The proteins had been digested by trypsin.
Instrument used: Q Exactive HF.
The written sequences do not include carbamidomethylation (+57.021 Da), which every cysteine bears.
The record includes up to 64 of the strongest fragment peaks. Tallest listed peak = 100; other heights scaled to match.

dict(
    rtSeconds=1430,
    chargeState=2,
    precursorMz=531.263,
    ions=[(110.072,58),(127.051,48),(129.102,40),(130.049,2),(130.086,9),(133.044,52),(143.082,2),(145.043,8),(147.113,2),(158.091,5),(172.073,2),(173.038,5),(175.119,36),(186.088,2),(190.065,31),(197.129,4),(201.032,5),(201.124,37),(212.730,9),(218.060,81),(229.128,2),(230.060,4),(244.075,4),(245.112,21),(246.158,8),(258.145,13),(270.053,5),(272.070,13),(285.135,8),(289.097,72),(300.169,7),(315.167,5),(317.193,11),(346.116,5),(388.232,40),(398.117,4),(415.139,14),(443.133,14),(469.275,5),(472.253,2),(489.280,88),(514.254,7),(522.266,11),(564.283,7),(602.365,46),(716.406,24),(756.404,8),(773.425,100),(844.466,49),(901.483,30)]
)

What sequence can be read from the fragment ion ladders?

From precursor m/z 531.263 and charge 2+, the neutral mass comes to 1060.511 Da.

Here is the y series, read from the C-terminus and starting from water plus a proton (19.018):
y1 175.119: +156.101 = R
y2 246.158: +71.039 = A
y3 317.193: +71.035 = A
y4 388.232: +71.039 = A
y5 489.280: +101.048 = T
y6 602.365: +113.085 = L/I
y7 716.406: +114.041 = N
y8 773.425: +57.019 = G
y9 844.466: +71.041 = A
y10 901.483: +57.017 = G
From the last y ion up to MH+: 160.04 = C(+57.02)

The b ions, taken from the N-terminus, build up from a proton (1.007):
b2 218.060: +217.053 = a gap (could be C(+57.02) + G, in either order)
b3 289.097: +71.037 = A
b4 346.116: +57.019 = G

For the matched peptide, CGAGNLTAAAR, the calculated mass is 1060.508 Da. The masses do not tell L from I, so that choice is not read from the ladders.

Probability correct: 99%
Matched peaks:
773.425 y8+
489.280 y5+
218.060 b2+
289.097 b3+
133.044 a1+
844.466 y9+
602.365 y6+
388.232 y4+
175.119 y1+
190.065 a2+
901.483 y10+
716.406 y7+
443.133 b5-NH3+
317.193 y3+
522.266 precursor-H2O++
756.404 y8-NH3+
246.158 y2+
300.169 y3-NH3+
158.091 y1-NH3+
315.167 internal-TAAA
346.116 b4+
186.088 internal-GAG
172.073 internal-GN
229.128 y2-NH3+
143.082 internal-AA
472.253 y5-NH3+